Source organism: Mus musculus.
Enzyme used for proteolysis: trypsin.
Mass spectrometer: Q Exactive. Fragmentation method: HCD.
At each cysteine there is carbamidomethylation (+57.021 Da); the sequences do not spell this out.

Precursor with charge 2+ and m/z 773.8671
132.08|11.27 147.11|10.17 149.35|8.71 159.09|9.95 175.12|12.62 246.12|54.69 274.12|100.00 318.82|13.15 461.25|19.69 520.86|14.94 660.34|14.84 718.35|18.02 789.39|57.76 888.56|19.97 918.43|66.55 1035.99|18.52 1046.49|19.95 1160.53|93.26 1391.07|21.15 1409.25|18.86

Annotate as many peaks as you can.
y1 +R	175.12
y4 +TGQ	461.25
y6 +AQ	660.34
y7 +E	789.39
y8 +E	918.43
y9 +Q	1046.49
y10 +N	1160.53
b2 +SW	274.12
a2	246.12
imm W	159.09

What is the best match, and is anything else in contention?
SWINQEEAQTGQR
Match probability: 0.99

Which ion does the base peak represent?
Assignment for m/z 274.12: b2, i.e. the first 2 residues (SW), charge 1+.